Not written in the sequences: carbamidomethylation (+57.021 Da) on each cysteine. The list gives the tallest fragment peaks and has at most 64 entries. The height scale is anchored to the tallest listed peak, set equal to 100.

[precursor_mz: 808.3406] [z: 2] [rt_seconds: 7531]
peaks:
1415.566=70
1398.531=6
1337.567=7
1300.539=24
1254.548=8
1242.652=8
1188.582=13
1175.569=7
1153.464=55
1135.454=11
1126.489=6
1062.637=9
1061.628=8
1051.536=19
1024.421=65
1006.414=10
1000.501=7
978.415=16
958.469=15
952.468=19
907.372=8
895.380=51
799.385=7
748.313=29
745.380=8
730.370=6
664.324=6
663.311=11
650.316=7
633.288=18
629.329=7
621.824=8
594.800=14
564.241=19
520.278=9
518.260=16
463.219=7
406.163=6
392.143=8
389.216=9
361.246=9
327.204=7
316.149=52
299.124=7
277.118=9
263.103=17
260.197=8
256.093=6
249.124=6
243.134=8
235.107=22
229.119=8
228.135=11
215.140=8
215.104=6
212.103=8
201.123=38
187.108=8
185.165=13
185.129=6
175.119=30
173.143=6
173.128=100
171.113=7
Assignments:
y1 +R 175.12
y3 +VD 389.22
y4 +E 518.26
y5 +D 633.29
y6 +D 748.31
y7 +F 895.38
y8 +E 1024.42
y9 +E 1153.46
y10 +F 1300.54
y11 +D 1415.57
b2 +SI 201.12
b3 +D 316.15
b4 +F 463.22
y8-18 1006.41
y9-18 1135.45
y11-17 1398.53
a2 173.13
int VD-28 187.11
int VD 215.10
int ID 229.12
int DF-28 235.11
int FE-28 249.12
int DF 263.10
int FE 277.12
int DFE 392.14
int FEE 406.16
Putative peptide: SIDFEEFDDEVDR [0.99]
Mods: none; Molecular formula: C69H98N16O29; Calculated mass: 1614.6686 Da; Error: -1.2 ppm; Matched intensity: 66%; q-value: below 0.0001; From protein: Acetoin utilization protein AcuC (acuC1, O67135); Residues: 332-344; Neutral mass: 1614.667 Da

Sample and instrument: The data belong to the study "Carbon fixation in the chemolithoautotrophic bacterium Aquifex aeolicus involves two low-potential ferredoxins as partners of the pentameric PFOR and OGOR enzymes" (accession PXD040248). Sample origin: Aquifex aeolicus. Conditions of this sample: strain: VF5; material: cells; medium: SME mineral medium with thiosulfate under H2/CO2; time: late exponential phase; extract: total protein extract (5% SDS), S-Trap digestion. Proteolysis was carried out with trypsin. Spectra were recorded on Q Exactive using HCD fragmentation.